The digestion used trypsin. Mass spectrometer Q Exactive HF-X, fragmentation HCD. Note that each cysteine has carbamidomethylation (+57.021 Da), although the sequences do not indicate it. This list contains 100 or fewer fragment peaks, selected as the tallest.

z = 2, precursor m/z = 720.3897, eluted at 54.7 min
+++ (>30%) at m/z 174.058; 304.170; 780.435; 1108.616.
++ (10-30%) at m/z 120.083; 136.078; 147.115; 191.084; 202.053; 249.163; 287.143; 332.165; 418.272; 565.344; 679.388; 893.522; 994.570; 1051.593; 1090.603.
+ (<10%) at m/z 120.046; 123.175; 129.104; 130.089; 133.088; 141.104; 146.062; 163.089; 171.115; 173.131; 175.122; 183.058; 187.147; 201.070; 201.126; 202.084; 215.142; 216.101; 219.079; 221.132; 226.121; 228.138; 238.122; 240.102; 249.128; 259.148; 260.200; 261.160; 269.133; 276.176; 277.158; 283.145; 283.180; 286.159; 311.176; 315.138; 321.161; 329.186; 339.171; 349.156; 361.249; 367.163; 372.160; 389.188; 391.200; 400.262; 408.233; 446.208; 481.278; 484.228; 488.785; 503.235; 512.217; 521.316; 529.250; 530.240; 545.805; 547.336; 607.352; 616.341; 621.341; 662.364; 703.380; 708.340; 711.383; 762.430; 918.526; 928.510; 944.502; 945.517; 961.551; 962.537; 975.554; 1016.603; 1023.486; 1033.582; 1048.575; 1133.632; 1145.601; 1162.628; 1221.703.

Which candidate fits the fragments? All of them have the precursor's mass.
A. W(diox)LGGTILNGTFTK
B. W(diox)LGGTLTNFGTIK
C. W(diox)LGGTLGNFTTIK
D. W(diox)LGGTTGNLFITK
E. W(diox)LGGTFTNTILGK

Answer: B
b and y ion matches: 11 for A, 15 for B, 12 for C, 10 for D and 9 for E.

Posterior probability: 0.90
Peaks accounted for: 120.08 = immonium F, 129.10 = y1-H2O, 130.09 = y1-NH3, 147.12 = y1, 171.12 = int(LG), 187.15 = int(TL-CO), 191.08 = a1, 215.14 = int(TL), 216.10 = int(TN), 228.14 = int(LGG), 260.20 = y2, 304.17 = a2, 311.18 = int(LTN-H2O), 329.19 = int(LTN), 332.17 = b2, 361.25 = y3, 389.19 = b3, 400.26 = y4-H2O, 418.27 = y4, 446.21 = b4, 488.79 = y9-H2O(2+), 529.25 = b5-H2O, 545.81 = y11-H2O(2+), 547.34 = y5-H2O, 565.34 = y5, 662.36 = y6-NH3, 679.39 = y6, 711.38 = prec-H2O(2+), 762.43 = y7-H2O, 780.44 = y7, 893.52 = y8, 994.57 = y9, 1033.58 = y10-H2O, 1051.59 = y10, 1090.60 = y11-H2O, 1108.62 = y11, 1221.70 = y12